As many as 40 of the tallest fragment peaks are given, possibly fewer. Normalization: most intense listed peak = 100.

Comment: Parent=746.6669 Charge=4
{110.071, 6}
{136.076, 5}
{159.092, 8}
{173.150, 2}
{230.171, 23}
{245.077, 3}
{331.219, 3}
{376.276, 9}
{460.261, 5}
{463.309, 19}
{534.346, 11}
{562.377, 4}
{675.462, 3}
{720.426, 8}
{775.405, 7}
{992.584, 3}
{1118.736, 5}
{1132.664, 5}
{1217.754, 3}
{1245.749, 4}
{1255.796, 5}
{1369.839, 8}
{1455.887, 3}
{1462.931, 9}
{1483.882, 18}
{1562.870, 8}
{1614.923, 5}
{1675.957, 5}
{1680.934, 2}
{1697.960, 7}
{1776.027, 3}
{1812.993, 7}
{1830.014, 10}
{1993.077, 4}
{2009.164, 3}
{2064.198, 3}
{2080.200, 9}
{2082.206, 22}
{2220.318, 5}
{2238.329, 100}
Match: [TMT6plex]-VK[TMT6plex]LFTAHNNMTNYATVWASK[TMT6plex]
Confidence: near certain
PTMs: a TMT 6/10/11-plex tag on the N-terminus, a TMT 6/10/11-plex tag on K2 and a TMT 6/10/11-plex tag on K20
Backbone bonds with an ion: 11 of 19
Protein's organism: Homo sapiens
Precursor neutral mass: 2982.638 Da
Labelled peaks: [(376.28, "y1"), (463.31, "y2"), (534.35, "y3"), (720.43, "y4"), (1118.74, "b6"), (1255.80, "b7"), (1369.84, "b8"), (1483.88, "b9"), (1614.92, "b10"), (1830.01, "b12"), (1993.08, "b13"), (1697.96, "b11-H2O"), (1812.99, "b12-NH3"), (1455.89, "a9"), (110.07, "immonium H"), (136.08, "immonium Y"), (159.09, "immonium W"), (230.17, "intact tag")]

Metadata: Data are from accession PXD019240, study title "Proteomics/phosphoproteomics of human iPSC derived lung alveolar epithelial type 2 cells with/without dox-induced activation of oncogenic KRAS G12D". Biological source: Homo sapiens. Conditions of this sample: strain: iPSC line with NKX2-1 GFP and SFTPC tdTomato reporters; material: iPSC-derived alveolar epithelial type 2 cells; genotype: doxycycline-inducible KRAS G12D in AAVS1; extract: whole proteome; tmt mix: doxycycline vs vehicle. The proteins underwent trypsin digestion. Instrument for these spectra: Q Exactive HF-X. Where isotope peaks gave a fragment's charge, it was converted to its singly charged m/z.